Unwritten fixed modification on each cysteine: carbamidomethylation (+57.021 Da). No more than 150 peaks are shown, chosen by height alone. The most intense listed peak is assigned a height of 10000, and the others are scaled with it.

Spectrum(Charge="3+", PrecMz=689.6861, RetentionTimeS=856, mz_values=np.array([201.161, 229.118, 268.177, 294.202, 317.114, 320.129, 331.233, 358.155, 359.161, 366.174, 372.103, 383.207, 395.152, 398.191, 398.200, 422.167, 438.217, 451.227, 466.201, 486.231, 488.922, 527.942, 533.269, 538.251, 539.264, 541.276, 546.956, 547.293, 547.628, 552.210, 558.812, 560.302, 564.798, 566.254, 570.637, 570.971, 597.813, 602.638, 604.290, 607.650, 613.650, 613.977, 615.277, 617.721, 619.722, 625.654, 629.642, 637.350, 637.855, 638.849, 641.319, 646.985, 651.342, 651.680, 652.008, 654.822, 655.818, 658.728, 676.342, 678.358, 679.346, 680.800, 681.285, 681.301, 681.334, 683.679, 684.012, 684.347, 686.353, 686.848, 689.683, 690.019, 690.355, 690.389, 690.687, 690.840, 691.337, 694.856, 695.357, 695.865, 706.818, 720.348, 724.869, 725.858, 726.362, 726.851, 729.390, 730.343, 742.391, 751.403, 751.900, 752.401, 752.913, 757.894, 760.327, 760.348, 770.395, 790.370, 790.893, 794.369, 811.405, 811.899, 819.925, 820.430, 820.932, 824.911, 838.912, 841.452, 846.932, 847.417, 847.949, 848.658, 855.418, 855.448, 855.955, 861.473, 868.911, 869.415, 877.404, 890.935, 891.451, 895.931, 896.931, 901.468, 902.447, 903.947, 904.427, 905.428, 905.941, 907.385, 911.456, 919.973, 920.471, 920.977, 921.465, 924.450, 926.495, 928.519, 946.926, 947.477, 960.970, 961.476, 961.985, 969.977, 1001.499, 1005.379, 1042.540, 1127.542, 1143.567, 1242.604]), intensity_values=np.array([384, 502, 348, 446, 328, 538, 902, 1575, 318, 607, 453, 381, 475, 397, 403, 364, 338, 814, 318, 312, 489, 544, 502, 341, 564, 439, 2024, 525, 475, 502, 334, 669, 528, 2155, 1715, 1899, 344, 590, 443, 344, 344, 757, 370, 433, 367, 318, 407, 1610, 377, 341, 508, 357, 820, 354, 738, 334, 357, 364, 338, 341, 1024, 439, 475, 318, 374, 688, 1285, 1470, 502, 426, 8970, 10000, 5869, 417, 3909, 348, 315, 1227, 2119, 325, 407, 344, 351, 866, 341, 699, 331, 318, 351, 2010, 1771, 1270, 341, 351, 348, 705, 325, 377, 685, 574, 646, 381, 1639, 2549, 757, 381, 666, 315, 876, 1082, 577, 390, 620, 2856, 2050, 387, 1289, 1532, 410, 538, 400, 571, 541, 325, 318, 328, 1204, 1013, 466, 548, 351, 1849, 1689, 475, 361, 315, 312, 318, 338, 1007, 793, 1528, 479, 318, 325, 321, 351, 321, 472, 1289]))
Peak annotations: 229.118 (b2+), 331.233 (y3+), 358.155 (b3+), 359.161 (b3+ isotope), 366.174 (int. HID), 451.227 (int. LEAH), 486.231 (int. REEA), 566.254 (b5+), 570.637 (y15+++), 570.971 (y15+++ isotope), 613.650 (y16+++), 637.350 (y11++), 637.855 (y11++ isotope), 651.342 (a6+), 679.346 (b6+), 683.679 (p-H2O+++), 684.012 (p-NH3+++), 684.347 (p-NH3+++ isotope), 686.353 (y12-NH3++), 689.683 (p+++), 690.019 (p+++ isotope), 690.355 (p+++ 2nd isotope), 690.687 (p+++ 3rd isotope), 694.856 (y12++), 742.391 (y13-H2O++), 751.403 (y13++), 751.900 (y13++ isotope), 752.401 (y13++ 2nd isotope), 794.369 (b7+), 811.405 (y14-NH3++), 819.925 (y14++), 820.430 (y14++ isotope), 820.932 (y14++ 2nd isotope), 841.452 (y7-H2O+), 846.932 (y15-NH3++), 855.448 (y15++), 855.955 (y15++ isotope), 868.911 (b15++), 869.415 (b15++ isotope), 877.404 (b8-H2O+), 895.931 (b16-NH3++), 904.427 (b16++), 911.456 (y16-NH3++), 919.973 (y16++), 920.471 (y16++ isotope), 920.977 (y16++ 2nd isotope), 960.970 (b17++), 961.476 (b17++ isotope), 961.985 (b17++ 2nd isotope)
First choice: DLEAHIDTANKNREEAIK
Confidence: high, 99%
Modifications: none
Precursor error: -1.3 ppm
Explained intensity: 62%
Bond coverage: 9 of 17
Protein match: Myosin-9 (Myh9, Q8VDD5)
Species: Mus musculus

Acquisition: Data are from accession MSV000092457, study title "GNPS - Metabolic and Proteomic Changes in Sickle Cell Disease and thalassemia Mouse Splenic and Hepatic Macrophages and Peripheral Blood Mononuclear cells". Source organism: Mus musculus. The study asks how macrophage metabolism and proteome are reprogrammed in two mouse models of beta-globin disorders: Berkeley sickle cell mice (Berk-ss) and beta-thalassemia mice (Hbbth3/+). Both are compared with background C57BL6/J mice. Spleen macrophages, liver macrophages and peripheral blood mononuclear cells were profiled by metabolomics and proteomics. Experimental condition: material: spleen macrophages; health: beta-thalassemia; genotype: Hbbth3/+ (heterozygous beta1/beta2 globin deletion). The proteins had been digested by trypsin. The mass spectrometer was timsTOF Pro 2.